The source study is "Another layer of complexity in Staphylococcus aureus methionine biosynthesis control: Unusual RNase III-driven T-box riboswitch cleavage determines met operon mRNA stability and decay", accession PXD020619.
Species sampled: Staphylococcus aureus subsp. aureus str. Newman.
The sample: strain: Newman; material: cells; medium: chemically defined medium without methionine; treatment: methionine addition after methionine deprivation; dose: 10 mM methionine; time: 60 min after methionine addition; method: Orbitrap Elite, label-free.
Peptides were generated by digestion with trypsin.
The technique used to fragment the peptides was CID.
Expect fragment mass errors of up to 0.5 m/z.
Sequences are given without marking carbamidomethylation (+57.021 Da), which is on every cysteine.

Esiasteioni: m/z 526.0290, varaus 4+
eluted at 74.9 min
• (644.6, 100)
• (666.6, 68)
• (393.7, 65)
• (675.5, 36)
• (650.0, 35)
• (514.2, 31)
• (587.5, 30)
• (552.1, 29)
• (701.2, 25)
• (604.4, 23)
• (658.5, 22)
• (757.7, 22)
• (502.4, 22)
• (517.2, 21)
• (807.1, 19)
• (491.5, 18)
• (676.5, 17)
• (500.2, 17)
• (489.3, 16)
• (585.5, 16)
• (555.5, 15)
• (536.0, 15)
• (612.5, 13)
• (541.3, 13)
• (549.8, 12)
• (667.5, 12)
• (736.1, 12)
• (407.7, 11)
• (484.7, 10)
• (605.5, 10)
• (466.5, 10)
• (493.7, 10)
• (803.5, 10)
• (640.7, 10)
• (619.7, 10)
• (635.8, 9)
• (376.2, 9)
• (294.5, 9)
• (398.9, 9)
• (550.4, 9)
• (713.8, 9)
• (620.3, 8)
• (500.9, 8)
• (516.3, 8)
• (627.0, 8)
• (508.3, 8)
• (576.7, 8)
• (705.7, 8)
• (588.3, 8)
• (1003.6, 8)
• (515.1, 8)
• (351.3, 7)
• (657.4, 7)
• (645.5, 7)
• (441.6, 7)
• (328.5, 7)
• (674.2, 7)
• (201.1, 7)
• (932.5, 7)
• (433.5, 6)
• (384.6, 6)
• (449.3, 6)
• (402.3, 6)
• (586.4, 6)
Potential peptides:
1. M(ox)NKTD(-h2o)LINAVAEQADLTKK, weak, 50%
2. M(ox)NKT(-h2o)DLINAVAEQADLTKK, very weak, 35%
Positional isomers that this scan does not fully resolve.
From protein: DNA-binding protein HU (hup, Q99U17)
Location: 1-19
Organism: Staphylococcus aureus
Neutral mass: 2100.087 Da
Peak annotations (best match): y12++ at 644.6; y6 at 675.5; b12++ at 650.0; y11++ at 587.5; y10++ at 552.1; y13++ or b6 at 701.2; y5 at 604.4; y6-NH3 at 658.5; y14++ at 757.7; y9++ at 502.4; b15++ at 807.1; b9-H2O++ or b4 at 491.5; y6 M+1 at 676.5; y4 at 489.3; b11++ at 585.5; b10++ at 549.8; b7++ at 407.7; y5 M+1 at 605.5; y7 at 803.5; y3 at 376.2; b13++ at 713.8; y9 at 1003.6; b6++ at 351.3; y6-H2O at 657.4; y8 at 932.5; y7++ at 402.3